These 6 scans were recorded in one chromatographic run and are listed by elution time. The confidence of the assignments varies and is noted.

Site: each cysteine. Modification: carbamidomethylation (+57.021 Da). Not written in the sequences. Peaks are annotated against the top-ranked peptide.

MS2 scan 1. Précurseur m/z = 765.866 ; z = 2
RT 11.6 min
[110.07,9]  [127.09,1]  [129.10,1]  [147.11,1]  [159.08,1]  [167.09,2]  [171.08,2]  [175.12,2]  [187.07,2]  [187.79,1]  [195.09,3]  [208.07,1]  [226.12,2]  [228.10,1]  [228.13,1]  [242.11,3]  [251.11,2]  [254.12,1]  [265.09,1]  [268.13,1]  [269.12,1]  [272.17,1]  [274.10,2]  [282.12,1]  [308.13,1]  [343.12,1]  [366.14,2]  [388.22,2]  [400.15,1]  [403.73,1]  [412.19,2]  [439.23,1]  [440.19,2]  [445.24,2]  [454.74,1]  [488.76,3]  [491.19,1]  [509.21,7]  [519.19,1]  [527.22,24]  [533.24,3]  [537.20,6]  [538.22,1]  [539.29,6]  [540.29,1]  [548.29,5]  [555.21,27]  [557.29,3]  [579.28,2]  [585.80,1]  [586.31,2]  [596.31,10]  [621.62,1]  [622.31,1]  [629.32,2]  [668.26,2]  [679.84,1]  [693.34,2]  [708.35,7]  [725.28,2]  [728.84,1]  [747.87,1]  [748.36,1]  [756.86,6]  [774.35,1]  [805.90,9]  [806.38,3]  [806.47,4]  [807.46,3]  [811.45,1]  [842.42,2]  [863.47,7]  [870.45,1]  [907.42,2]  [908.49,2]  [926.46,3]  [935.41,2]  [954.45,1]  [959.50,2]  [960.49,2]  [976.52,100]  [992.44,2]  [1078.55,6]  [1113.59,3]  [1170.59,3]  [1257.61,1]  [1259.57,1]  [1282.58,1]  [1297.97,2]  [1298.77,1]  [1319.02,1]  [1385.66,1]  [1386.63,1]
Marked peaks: 175.12 (y1); 272.17 (y2); 539.29 (y5); 596.31 (y6); 403.73 (y8^2); 863.47 (y9); 976.52 (y10); 488.76 (y10^2); 1113.59 (y11); 557.29 (y11^2); 1170.59 (y12); 585.80 (y12^2); 629.32 (y13^2); 679.84 (y14^2); 708.35 (y15^2); 274.10 (b3); 555.21 (b6); 668.26 (b7); 725.28 (b8); 935.41 (b10); 992.44 (b11); 1259.57 (b14); 579.28 (y6-17); 959.50 (y10-17); 343.12 (b4-18); 400.15 (b5-18); 537.20 (b6-18); 527.22 (a6); 907.42 (a10); 756.86 (precursor-18^2); 159.08 (int. GT); 167.09 (int. GH-28); 171.08 (int. P(ox)G); 195.09 (int. GH); 251.11 (int. HP(ox)); 268.13 (int. P(ox)GP); 282.12 (int. SGH); 308.13 (int. GHP(ox)); 110.07 (imm. H)
Potential peptides:
1) DGTSGHP(ox)GPIGPP(ox)GPR (0.70)

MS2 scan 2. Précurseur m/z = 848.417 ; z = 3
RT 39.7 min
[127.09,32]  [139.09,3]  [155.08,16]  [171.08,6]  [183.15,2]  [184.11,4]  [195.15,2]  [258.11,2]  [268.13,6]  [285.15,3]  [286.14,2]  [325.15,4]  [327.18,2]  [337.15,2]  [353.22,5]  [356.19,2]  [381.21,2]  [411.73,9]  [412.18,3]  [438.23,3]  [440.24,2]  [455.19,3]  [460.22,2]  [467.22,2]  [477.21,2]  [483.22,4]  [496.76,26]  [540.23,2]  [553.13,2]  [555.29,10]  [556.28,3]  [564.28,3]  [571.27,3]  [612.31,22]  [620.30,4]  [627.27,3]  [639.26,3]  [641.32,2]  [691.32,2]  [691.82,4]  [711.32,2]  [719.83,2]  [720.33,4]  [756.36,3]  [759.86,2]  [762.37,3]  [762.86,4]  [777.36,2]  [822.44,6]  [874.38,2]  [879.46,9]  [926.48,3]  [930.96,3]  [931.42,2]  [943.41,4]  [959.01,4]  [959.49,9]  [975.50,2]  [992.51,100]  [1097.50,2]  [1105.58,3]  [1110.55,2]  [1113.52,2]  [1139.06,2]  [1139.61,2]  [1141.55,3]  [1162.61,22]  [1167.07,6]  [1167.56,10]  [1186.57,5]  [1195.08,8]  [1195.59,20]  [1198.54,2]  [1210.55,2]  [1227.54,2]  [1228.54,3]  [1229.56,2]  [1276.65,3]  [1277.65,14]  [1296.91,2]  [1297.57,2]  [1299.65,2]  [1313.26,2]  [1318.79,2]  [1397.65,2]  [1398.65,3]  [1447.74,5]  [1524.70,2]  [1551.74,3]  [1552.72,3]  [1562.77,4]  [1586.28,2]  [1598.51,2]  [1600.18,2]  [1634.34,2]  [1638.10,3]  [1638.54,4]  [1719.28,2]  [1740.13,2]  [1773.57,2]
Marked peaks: 555.29 (y5); 612.31 (y6); 822.44 (y8); 411.73 (y8^2); 879.46 (y9); 440.24 (y9^2); 992.51 (y10); 496.76 (y10^2); 1195.08 (y25^2); 155.08 (b2); 1186.57 (y25-17^2); 127.09 (a2); 171.08 (int. P(ox)G); 268.13 (int. GPP(ox)); 325.15 (int. GPP(ox)G); 438.23 (int. P(ox)GPIG); 1195.59 (y25^2 iso1)
Potential peptides:
1) GPVGPHGPP(ox)GKDGTSGHP(ox)GPIGP(ox)P(ox)GPR (0.30)

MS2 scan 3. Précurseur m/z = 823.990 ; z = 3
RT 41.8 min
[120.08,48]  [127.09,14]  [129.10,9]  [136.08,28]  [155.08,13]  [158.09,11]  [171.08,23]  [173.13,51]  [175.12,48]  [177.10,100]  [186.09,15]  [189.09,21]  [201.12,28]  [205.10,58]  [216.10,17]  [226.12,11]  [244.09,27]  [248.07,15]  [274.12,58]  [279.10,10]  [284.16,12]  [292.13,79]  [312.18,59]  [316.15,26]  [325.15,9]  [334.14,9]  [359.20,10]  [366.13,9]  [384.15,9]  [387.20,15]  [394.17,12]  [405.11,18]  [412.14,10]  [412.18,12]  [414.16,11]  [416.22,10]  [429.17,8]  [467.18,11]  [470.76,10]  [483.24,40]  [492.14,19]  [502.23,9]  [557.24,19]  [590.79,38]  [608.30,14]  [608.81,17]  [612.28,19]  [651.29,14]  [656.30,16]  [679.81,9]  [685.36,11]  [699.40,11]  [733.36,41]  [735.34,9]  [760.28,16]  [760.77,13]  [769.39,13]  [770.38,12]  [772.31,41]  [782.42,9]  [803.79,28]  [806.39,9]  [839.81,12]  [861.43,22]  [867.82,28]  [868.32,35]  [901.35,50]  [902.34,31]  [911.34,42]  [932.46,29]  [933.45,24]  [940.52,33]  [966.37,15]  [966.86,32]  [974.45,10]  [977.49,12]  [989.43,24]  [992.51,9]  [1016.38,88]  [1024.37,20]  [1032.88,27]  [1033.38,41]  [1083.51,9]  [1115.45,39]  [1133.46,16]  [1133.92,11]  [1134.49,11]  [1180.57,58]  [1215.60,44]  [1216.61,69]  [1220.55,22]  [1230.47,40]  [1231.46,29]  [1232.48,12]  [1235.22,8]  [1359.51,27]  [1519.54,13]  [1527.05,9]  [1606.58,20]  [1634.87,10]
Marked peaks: 175.12 (y1); 312.18 (y2); 483.24 (y4); 612.28 (y5); 772.31 (y6); 901.35 (y7); 1016.38 (y8); 1115.45 (y9); 1230.47 (y10); 1359.51 (y11); 1519.54 (y12); 760.28 (y12^2); 1606.58 (y13); 803.79 (y13^2); 867.82 (y15^2); 911.34 (y16^2); 1032.88 (y18^2); 205.10 (b2); 292.13 (b3); 158.09 (y1-17); 902.34 (y16-18^2); 966.37 (y17-18^2); 966.86 (y17-17^2); 1024.37 (y18-17^2); 274.12 (b3-18); 387.20 (b4-18); 502.23 (b5-18); 177.10 (a2); 173.13 (int. SL-28); 201.12 (int. SL); 216.10 (int. QS); 244.09 (int. DQ); 248.07 (int. SC); 316.15 (int. SLD); 405.11 (int. CED); 492.14 (int. SCED); 120.08 (imm. F); 868.32 (y15^2 iso1); 1033.38 (y18^2 iso1)
Potential peptides:
1) GFSLDQSGASCEDVDECEGNHR selected as M+1 (0.80)
2) GFSLDQ(deam)SGASCEDVDECEGNHR (0.10)
The 1 Da shift has two readings: isotope or deamidation.

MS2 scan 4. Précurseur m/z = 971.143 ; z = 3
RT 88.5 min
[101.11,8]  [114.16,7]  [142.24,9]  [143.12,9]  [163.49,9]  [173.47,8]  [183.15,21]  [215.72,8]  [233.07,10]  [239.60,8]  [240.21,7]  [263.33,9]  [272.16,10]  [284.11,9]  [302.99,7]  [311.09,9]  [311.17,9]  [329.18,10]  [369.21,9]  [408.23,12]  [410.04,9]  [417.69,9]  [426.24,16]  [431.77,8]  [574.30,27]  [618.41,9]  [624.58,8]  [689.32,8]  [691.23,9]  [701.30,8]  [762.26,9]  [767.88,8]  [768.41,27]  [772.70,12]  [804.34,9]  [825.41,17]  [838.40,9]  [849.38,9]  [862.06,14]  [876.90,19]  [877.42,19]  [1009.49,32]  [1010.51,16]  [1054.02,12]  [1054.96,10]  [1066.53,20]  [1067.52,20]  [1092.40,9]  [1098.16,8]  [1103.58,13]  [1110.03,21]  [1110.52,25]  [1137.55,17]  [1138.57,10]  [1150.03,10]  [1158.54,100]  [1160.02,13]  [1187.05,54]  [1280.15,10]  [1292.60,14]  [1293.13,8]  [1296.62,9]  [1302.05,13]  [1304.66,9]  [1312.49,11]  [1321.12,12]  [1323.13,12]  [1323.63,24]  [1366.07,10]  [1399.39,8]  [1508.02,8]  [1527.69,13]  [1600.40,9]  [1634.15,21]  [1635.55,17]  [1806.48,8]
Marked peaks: 768.41 (y8); 825.41 (y9); 1009.49 (y11); 1066.53 (y12); 1137.55 (y13); 1323.63 (y15); 1110.03 (y25^2); 1158.54 (y26^2); 1187.05 (y27^2); 272.16 (b3); 329.18 (b4); 426.24 (b5); 1150.03 (y26-17^2); 311.17 (b4-18); 408.23 (b5-18); 1296.62 (b30-17^2); 143.12 (a2); 369.21 (int. LTGP)
Potential peptides:
1) GLTGPIGPP(ox)GP(ox)AGAP(ox)GDKGEAGPSGPP(ox)GPTGAR (0.25)
2) GLTGPIGP(ox)P(ox)GPAGAP(ox)GDKGEAGPSGPP(ox)GPTGAR (0.05)
Too few site-determining ions to place the modification firmly.

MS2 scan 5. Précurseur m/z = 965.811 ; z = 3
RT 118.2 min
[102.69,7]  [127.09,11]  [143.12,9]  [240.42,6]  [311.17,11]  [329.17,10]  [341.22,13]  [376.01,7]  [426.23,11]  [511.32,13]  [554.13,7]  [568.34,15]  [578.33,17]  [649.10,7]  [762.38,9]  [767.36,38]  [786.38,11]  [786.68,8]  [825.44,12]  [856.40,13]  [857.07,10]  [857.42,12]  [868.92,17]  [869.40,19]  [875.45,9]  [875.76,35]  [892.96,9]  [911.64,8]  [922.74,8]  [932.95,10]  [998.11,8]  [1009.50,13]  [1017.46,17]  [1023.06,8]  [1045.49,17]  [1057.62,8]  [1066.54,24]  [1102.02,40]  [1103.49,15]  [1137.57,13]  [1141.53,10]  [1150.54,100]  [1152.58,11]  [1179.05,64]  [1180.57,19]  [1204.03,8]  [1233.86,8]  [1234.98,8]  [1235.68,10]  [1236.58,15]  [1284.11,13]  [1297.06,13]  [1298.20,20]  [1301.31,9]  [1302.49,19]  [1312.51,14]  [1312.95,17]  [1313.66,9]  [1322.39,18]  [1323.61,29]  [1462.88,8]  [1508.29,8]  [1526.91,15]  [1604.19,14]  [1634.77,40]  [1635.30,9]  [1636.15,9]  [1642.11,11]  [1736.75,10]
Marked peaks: 1009.50 (y11); 1066.54 (y12); 1137.57 (y13); 1323.61 (y15); 868.92 (y19^2); 932.95 (y21^2); 1045.49 (y24^2); 1102.02 (y25^2); 1150.54 (y26^2); 1179.05 (y27^2); 1284.11 (y29^2); 426.23 (b5); 1141.53 (y26-18^2); 311.17 (b4-18); 578.33 (b7-18); 143.12 (a2)
Potential peptides:
1) GLTGPIGPP(ox)GPAGAP(ox)GDKGEAGPSGPP(ox)GPTGAR (0.30)

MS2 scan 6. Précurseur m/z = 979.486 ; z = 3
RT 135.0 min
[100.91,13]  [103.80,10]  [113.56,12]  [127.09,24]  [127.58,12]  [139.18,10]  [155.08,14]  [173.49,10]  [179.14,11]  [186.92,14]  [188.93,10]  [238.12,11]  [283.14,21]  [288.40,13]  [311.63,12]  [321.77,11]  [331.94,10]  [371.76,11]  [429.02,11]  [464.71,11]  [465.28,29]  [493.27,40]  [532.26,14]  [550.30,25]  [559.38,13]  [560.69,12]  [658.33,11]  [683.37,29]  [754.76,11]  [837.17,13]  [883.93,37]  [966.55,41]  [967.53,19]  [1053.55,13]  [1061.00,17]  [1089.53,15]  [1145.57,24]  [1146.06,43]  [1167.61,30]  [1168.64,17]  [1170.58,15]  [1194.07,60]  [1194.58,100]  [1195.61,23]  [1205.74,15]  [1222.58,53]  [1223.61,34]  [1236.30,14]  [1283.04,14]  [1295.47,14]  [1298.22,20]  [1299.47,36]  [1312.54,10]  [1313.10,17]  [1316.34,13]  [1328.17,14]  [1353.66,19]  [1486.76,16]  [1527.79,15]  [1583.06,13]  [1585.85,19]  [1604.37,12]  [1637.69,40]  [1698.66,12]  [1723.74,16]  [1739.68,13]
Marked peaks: 683.37 (y7); 966.55 (y10); 1053.55 (y11); 1167.61 (y13); 1353.66 (y15); 883.93 (y19^2); 1145.57 (y25^2); 1194.07 (y26^2); 1222.58 (y27^2); 155.08 (b2); 283.14 (b4); 493.27 (b6); 550.30 (b7); 1170.58 (b14); 127.09 (a2); 465.28 (a6); 1146.06 (y25^2 iso1); 1194.58 (y26^2 iso1)
Potential peptides:
1) GPAGPIGPP(ox)GPAGQP(ox)GDKGEGGSP(ox)GLP(ox)GIAGPR (0.30)

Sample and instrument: The enzyme used for digestion was trypsin. What were the spectra measured on? LTQ Orbitrap Velos.